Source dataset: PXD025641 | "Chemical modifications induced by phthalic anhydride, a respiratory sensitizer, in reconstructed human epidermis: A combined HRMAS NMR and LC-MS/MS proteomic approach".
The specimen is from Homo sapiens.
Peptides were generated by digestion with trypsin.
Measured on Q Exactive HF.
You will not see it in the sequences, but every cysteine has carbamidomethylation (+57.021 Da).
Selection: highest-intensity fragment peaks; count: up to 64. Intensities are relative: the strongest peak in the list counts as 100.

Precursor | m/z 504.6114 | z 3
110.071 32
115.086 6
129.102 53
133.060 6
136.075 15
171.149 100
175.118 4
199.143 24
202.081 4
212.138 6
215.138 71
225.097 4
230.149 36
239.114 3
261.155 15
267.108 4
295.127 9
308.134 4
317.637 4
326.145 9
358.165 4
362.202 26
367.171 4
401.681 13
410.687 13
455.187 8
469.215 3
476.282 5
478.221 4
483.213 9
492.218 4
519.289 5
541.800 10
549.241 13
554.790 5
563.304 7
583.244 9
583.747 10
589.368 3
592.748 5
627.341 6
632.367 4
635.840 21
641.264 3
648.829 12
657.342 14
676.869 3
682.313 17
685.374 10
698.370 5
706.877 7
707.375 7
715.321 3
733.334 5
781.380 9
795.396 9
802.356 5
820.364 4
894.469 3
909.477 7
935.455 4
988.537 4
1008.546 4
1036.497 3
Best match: VVSTHEQVLR[Deamidated]TKN (90%)
Mods: citrullination on R10; Formula: C64H110N20O22; Calculated monoisotopic mass: 1510.8104 Da; Mass error: +1.3 ppm; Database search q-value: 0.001; From protein: Keratin, type I cytoskeletal 14 (KRT14, P02533); Taxon: Homo sapiens; Neutral mass: 1510.812 Da; Stretches of unproven order: S3-T4, E6-Q7
Peak identities: 171.149 a_2 | 110.071 immonium H | 362.202 y_3 | 199.143 b_2 | 261.155 y_2 | 657.342 y_11++ | 648.829 y_11-NH3++ | 781.380 b_7 | 326.145 internal STH | 455.187 internal STHE | 707.375 y_12++ M+1 | 563.304 y_9++ | 706.877 y_12++ | 133.060 y_1 | 519.289 y_4 | 554.790 y_9-NH3++ | 632.367 y_5 | 308.134 internal STH-H2O | 988.537 y_8